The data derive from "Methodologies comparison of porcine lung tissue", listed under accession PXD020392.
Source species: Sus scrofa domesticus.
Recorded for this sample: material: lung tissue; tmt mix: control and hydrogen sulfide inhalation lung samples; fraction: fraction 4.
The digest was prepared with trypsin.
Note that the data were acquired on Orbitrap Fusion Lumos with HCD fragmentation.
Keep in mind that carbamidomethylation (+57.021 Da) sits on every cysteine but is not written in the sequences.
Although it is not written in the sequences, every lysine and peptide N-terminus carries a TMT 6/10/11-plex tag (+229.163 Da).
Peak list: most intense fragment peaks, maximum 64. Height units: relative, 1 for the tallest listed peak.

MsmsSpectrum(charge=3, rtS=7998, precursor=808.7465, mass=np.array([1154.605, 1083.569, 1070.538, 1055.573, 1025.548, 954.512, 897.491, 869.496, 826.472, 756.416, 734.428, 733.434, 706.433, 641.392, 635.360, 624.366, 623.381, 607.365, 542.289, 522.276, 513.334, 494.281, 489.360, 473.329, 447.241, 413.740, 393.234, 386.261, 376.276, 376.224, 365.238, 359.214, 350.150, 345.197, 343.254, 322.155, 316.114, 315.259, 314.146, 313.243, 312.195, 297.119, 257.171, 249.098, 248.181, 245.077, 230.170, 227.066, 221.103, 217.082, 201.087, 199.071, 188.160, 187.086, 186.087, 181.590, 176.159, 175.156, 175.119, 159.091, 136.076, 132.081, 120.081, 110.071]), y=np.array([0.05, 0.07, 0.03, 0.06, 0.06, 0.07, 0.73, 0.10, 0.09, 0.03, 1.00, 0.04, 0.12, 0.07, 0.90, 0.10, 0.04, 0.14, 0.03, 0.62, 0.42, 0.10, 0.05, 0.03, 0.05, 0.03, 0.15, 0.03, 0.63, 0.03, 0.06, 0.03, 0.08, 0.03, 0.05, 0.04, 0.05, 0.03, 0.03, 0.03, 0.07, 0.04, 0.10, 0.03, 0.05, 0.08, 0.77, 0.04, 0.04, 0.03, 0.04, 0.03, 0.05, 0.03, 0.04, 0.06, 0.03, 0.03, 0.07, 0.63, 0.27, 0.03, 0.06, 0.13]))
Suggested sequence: YELVYWAAEDEGQQHK 99%
Modified residues: only the fixed ones
Molecular formula: C105[13C]8H164N24[15N]2O33
Calculated monoisotopic mass: 2423.2163 Da
Share of listed intensity explained: 87%
Cleavages seen: 12 of 15
Neutral mass: 2423.218 Da
Identified fragments:
110.071  immonium H
136.076  immonium Y
159.091  immonium W
186.087  int GQ
201.087  int AE
217.082  int ED-CO
227.066  int ED-H2O
230.170  whole tag
245.077  int ED
257.171  y2++
314.146  int GQQ
316.114  int AED
322.155  int YW-CO
350.150  int YW
365.238  a1
376.224  int LVY
376.276  y1
393.234  b1
413.740  y5++
494.281  a2
513.334  y2
522.276  b2
607.365  a3
623.381  y3-H2O
624.366  y3-NH3
635.360  b3
641.392  y3
706.433  a4
734.428  b4
826.472  y5
869.496  a5
897.491  b5
1055.573  a6
1070.538  y7
1083.569  b6
1154.605  b7